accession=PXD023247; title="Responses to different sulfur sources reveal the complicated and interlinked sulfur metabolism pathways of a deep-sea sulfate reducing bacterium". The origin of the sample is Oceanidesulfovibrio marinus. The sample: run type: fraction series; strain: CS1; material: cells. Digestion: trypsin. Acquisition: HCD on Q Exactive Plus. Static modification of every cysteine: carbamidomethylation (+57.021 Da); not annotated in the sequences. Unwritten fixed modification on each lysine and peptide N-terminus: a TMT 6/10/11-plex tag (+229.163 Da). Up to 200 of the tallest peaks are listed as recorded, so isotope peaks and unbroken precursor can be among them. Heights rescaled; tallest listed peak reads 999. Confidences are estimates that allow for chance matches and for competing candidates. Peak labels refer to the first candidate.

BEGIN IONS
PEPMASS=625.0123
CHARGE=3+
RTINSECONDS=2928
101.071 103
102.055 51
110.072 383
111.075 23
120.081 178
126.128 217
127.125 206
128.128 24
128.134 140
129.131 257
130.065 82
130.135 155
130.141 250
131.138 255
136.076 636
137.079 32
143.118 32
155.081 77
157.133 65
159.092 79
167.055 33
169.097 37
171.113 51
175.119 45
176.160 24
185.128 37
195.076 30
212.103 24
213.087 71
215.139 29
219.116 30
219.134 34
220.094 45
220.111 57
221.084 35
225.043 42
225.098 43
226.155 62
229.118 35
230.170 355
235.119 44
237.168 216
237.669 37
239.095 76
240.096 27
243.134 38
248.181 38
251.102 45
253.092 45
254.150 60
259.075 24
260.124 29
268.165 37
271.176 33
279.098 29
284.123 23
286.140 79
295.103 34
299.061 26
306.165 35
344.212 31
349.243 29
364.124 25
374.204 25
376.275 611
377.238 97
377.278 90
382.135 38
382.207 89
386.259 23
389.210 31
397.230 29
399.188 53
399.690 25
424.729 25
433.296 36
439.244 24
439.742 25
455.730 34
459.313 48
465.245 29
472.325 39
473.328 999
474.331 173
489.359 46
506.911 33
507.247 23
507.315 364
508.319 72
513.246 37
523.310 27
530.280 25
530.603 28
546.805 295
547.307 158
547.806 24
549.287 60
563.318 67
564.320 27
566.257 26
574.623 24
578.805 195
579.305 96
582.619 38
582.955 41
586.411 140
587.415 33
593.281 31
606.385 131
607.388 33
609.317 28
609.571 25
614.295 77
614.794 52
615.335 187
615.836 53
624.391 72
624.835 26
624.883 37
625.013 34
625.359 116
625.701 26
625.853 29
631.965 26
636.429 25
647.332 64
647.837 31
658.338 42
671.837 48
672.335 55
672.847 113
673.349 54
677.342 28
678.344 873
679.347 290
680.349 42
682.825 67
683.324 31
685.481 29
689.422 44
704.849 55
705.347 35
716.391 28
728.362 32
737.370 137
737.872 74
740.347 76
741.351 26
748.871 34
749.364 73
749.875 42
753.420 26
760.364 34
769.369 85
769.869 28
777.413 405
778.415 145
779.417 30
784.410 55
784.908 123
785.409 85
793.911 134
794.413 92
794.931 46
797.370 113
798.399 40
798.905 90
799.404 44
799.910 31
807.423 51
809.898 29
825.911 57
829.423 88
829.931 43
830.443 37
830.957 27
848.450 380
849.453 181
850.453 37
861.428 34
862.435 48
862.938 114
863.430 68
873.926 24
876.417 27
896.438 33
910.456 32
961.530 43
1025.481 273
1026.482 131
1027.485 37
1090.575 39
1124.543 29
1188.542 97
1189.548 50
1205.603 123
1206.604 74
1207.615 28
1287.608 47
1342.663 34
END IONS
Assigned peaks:
376.275: y1
473.328: y2
237.168: y2^2
586.411: y3
685.481: y4
593.281: b3
740.347: b4
797.370: b5
910.456: b6
1025.481: b7
1188.542: b8
1287.608: b9
1124.543: b8-64
769.369: a5
625.013: precursor^3
286.140: internal-GLD
102.055: Imm-E
120.081: Imm-F
136.076: Imm-Y
230.170: intact tag
126.128: reporter ion
127.125: reporter ion
128.128: reporter ion
128.134: reporter ion
129.131: reporter ion
130.135: reporter ion
130.141: reporter ion
131.138: reporter ion
137.079: Imm-Y iso1
237.669: y2^2 iso1
377.278: y1 iso1
474.331: y2 iso1
587.415: y3 iso1
741.351: b4 iso1
1026.482: b7 iso1
1027.485: b7 iso2
1189.548: b8 iso1
Putative peptide: EM[Oxidation]SFGLDYVIPK
Match probability: 99%
Modified residues: oxidation on M2; Mass error: +2.2 ppm; Backbone bonds with an ion: 9 of 11; Measured neutral mass: 1872.015 Da